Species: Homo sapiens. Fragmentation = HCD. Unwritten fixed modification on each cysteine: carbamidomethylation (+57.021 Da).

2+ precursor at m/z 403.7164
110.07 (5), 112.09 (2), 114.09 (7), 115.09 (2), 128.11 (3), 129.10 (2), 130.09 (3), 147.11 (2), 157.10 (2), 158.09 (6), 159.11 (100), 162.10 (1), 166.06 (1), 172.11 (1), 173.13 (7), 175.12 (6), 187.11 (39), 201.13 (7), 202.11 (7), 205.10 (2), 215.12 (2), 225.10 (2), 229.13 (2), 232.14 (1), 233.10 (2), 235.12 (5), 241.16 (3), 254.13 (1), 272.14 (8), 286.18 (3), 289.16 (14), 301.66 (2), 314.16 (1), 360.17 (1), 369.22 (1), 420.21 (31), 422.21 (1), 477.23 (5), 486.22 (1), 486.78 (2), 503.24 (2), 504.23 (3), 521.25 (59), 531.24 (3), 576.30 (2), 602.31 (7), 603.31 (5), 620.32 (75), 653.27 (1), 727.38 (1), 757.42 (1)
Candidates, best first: {"SVVTMGGR": "confident"}
Mods: none; Error: +8.2 ppm; Organism: Homo sapiens
Labelled peaks: 112.09 -> Imm-R-17, 158.09 -> y1-17, 159.11 -> a2, 173.13 -> internal VT-28, 175.12 -> y1, 187.11 -> b2, 201.13 -> internal VT, 205.10 -> internal TM-28, 215.12 -> y2-17, 232.14 -> y2, 233.10 -> internal TM, 272.14 -> y3-17, 286.18 -> b3, 289.16 -> y3, 301.66 -> y6-18^2, 369.22 -> b4-18, 420.21 -> y4, 503.24 -> y5-18, 504.23 -> y5-17, 521.25 -> y5, 602.31 -> y6-18, 620.32 -> y6